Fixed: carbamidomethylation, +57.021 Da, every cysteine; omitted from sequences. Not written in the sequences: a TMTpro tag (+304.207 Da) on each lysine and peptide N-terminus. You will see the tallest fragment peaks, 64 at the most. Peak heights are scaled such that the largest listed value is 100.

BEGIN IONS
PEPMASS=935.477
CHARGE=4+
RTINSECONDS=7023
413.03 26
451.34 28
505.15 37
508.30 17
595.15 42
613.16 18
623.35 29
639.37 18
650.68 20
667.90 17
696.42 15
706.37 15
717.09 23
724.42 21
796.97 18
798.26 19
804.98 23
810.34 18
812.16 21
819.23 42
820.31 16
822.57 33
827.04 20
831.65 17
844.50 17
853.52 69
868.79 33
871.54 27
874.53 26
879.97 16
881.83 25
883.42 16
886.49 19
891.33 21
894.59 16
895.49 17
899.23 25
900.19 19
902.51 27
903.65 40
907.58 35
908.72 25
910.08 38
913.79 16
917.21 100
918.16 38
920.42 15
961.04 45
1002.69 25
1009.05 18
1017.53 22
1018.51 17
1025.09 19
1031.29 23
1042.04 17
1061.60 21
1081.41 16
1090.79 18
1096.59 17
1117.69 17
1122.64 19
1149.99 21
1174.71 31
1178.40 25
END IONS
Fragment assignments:
- y1 +K, 451.34
- y2 +G, 508.30
- y3 +D, 623.35
- y4 +T, 724.42
- y5 +F, 871.54
- y9²⁺, 696.42
- y13²⁺, 903.65
- y14²⁺ +D, 961.04
- y15²⁺ +L, 1017.53
- b9, 1122.64
- b14²⁺, 853.52
- b15²⁺ +L, 910.08
- b20²⁺, 1174.71
- b14-H2O²⁺, 844.50
Putative IDs:
1. AFGAAGETIVIEELLDGEEVSCLCFTDGK 0.99
Formula: C151[13C]14H262N34[15N]4O55S2 | Bond coverage: 10 of 28 | Protein match: Trifunctional purine biosynthetic protein adenosine-3 (GART, P22102) | Location: 179-207 | Protein's organism: Homo sapiens | Observed mass: 3737.879 Da

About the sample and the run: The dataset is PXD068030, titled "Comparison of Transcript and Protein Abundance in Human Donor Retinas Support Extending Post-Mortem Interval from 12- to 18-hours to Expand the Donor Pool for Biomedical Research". Organism of origin: Homo sapiens. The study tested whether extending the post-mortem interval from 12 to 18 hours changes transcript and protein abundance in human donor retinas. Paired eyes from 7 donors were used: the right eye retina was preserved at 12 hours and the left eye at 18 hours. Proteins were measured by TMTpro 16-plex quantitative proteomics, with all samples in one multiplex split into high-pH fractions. Sample conditions: material: retina (macular punch inferior to fovea); mixed in multiplex: post-mortem interval 12 h and 18 h, 7 donors; fraction: high pH fraction 25% acetonitrile. The protease here was trypsin. Instrument = Orbitrap Eclipse; fragmentation = CID. Expect fragment mass errors of up to 0.5 m/z.